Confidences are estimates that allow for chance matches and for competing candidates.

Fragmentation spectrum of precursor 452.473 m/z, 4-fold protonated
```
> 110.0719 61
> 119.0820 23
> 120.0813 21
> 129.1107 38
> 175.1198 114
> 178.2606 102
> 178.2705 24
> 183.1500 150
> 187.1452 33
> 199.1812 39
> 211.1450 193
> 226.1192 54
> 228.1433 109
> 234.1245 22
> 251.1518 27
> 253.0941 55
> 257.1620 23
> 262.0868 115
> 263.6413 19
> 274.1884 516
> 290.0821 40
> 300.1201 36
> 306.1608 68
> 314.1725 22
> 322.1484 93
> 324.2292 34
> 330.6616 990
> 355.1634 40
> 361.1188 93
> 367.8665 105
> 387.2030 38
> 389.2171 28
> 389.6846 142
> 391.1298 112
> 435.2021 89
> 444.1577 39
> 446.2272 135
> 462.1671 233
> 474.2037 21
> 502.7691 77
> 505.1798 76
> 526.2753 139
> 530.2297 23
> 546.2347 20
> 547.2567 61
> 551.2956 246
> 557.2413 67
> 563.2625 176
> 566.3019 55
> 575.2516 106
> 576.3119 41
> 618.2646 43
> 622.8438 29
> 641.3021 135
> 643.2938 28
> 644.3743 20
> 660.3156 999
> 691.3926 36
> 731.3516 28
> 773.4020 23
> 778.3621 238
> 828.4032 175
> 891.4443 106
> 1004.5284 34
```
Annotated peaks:
110.0719: imm(H)
175.1198: y(1)
257.1620: y(2)-NH3
262.0868: b(2)
263.6413: y(4) 2+
274.1884: y(2)
314.1725: int EAL
324.2292: int PLI
361.1188: int C[Carbamidomethyl]EA
367.8665: y(9) 3+
387.2030: y(13) 4+
389.2171: y(3)
389.6846: y(6) 2+
391.1298: b(3)
444.1577: b(4)-H2O
446.2272: y(7) 2+
462.1671: b(4)
474.2037: int C[Carbamidomethyl]EAL
502.7691: y(8) 2+
505.1798: int HDHD
526.2753: y(4)
547.2567: a(5)
551.2956: y(9) 2+
557.2413: b(5)-H2O
575.2516: b(5)
576.3119: int PLIHD
641.3021: y(5)
773.4020: y(13) 2+
778.3621: y(6)
891.4443: y(7)
1004.5284: y(8)
Rank 1: TC[Carbamidomethyl]EALMPLIHDHDVR - very strong, 99%
Modifications: carbamidomethylation on C2 | Elemental formula: C76H123N23O24S2 | Monoisotopic mass: 1805.8553 Da | Cleavages seen: 13 of 14 | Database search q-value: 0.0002 | Observed mass: 1805.863 Da

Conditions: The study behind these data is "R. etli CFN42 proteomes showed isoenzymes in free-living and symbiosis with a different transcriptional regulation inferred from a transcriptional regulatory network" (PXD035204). The sample was taken from Rhizobium etli CFN 42. The sample: strain: CFN42; material: bacteroids from root nodules; setting: symbiosis with Phaseolus vulgaris; time: 18 days post-inoculation. Protease: trypsin. Spectra were recorded on LTQ using HCD fragmentation.